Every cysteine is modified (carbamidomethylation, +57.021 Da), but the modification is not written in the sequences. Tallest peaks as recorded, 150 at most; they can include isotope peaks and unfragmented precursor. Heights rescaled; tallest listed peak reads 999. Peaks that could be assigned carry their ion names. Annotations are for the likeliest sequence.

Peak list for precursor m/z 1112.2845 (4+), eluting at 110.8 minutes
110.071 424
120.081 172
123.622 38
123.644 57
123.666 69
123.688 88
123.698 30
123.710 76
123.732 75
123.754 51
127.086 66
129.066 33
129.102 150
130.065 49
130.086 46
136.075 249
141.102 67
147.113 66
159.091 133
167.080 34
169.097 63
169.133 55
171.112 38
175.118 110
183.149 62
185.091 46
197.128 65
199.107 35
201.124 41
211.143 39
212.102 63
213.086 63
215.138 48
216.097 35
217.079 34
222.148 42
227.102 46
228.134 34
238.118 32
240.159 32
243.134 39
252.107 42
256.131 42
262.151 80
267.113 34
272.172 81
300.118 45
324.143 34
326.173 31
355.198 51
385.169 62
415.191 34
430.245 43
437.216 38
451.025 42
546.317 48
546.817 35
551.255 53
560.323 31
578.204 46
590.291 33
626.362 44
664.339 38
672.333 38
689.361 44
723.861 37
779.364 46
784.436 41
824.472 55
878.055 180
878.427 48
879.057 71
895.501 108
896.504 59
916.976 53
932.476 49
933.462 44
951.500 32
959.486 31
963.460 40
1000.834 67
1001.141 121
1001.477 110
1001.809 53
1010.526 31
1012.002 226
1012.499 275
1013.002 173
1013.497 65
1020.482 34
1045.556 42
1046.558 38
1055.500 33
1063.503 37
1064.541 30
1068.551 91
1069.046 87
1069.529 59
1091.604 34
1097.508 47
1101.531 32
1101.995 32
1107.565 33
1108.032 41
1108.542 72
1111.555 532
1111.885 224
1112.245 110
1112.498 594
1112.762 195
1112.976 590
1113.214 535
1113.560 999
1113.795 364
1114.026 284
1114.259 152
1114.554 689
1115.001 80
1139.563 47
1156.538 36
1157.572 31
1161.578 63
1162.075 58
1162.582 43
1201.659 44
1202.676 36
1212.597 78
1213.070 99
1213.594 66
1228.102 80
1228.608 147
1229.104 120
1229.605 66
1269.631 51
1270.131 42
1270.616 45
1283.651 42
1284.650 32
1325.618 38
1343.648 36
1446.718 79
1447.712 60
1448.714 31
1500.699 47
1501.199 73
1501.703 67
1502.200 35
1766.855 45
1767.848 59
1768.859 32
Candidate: not identified

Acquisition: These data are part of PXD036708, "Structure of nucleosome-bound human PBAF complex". Organism of origin: Homo sapiens. Structural study of the recombinant 13-subunit human PBAF chromatin remodeling complex bound to an in vitro acetylated nucleosome in the ADP-BeF3 state. Cross-linking mass spectrometry of the PBAF-nucleosome complex supported cryo-EM model building; the three runs are repeat injections of one cross-linked sample. The protease used was trypsin. Run on Q Exactive, fragmented with HCD.